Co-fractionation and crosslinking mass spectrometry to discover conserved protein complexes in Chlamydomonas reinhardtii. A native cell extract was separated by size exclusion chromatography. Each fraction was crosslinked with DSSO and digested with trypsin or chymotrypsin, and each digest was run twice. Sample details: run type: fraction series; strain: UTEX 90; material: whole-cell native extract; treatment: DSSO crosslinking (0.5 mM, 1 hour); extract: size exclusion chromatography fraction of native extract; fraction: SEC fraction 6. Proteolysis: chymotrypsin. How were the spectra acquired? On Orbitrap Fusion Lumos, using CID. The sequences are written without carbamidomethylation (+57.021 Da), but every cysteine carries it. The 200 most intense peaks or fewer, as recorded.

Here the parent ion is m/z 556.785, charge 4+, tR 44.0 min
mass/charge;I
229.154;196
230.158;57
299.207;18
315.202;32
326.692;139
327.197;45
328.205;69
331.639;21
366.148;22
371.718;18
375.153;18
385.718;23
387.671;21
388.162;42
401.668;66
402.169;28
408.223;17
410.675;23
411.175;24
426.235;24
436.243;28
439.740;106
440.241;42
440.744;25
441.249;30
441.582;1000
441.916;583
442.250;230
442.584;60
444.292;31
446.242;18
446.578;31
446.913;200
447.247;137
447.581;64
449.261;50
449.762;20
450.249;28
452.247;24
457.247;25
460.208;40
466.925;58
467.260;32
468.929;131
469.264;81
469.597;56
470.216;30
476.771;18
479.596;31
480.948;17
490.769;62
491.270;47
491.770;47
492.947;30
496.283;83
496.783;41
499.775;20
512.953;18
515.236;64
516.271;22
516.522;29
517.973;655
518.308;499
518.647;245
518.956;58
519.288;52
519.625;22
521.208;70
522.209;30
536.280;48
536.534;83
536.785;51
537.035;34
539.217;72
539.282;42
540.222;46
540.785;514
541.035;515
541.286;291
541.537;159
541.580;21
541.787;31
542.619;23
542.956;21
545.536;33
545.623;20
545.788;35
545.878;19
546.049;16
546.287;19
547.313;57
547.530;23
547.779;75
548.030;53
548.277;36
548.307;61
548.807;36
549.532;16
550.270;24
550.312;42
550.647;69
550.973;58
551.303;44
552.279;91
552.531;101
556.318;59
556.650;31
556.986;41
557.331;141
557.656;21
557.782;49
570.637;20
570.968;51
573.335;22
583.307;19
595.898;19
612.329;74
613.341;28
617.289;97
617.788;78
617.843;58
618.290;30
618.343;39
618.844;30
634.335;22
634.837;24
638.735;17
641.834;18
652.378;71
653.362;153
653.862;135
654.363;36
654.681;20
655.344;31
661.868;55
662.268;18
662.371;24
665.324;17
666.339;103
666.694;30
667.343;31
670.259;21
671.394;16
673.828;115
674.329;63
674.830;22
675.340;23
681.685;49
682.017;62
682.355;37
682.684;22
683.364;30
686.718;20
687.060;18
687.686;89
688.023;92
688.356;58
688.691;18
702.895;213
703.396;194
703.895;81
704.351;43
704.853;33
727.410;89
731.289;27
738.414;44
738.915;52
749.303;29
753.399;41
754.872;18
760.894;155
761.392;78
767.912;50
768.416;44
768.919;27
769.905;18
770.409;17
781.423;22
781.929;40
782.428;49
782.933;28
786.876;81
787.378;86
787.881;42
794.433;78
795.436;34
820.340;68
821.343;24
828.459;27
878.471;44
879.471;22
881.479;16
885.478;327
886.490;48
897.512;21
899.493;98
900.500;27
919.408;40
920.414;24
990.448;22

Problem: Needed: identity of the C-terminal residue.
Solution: Residue: tyrosine (Y).

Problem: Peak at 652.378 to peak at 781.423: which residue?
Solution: The peaks are 129.045 apart, matching glutamate (E) with residue mass 129.043.

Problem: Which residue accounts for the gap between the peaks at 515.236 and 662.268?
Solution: The interval measures 147.032 and matches methionine (M) with oxidation, residue mass 147.035.

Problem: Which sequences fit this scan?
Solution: RWGDM(ox)SAVAKDIPESVRKY - 99%

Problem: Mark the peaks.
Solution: 299.207: internal VAK, 326.692: y5^2, 327.197: y5^2 13C, 331.639: b5^2, 366.148: b6-H2O^2, 375.153: b6^2, 401.668: b7-H2O^2, 402.169: b7-H2O^2 13C, 410.675: b7^2, 411.175: b7^2 13C, 439.740: y7^2, 440.241: y7^2 13C, 440.744: y7^2 13C2, 460.208: b8^2, 468.929: y12^3, 469.264: y12^3 13C, 469.597: y12^3 13C2, 496.283: y8^2, 496.783: y8^2 13C, 515.236: b4, 540.785: precursor-CH4SO^4, 541.035: precursor-CH4SO^4 13C, 541.286: precursor-CH4SO^4 13C2, 541.537: precursor-CH4SO^4 13C3, 552.279: precursor-H2O^4, 552.531: precursor-NH3^4, 570.637: y15^3, 617.289: b11^2, 617.788: b11^2 13C, 617.843: y10^2, 618.290: b11^2 13C2, 618.343: y10^2 13C, 618.844: y10^2 13C2, 652.378: y5, 653.362: y11^2, 653.862: y11^2 13C, 654.363: y11^2 13C2, 662.268: b5, 673.828: b12^2, 674.329: b12^2 13C, 674.830: b12^2 13C2, 681.685: b18^3, 682.017: b18^3 13C, 682.355: b18^3 13C2, 682.684: b18^3 13C3, 702.895: y12^2, 703.396: y12^2 13C, 703.895: y12^2 13C2, 731.289: b6-H2O, 738.414: y13^2, 738.915: y13^2 13C, 749.303: b6, 781.423: y6, 781.929: y14^2, 782.428: y14^2 13C, 782.933: y14^2 13C2, 786.876: b14^2, 787.378: b14^2 13C, 787.881: b14^2 13C2, 820.340: b7, 821.343: b7 13C, 878.471: y7, 879.471: y7 13C, 919.408: b8, 920.414: b8 13C, 990.448: b9

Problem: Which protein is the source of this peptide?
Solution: Putative NADH:ubiquinone oxidoreductase 39 kDa subunit (CHLRE_10g434450v5, Q6V506), residues 374 to 392.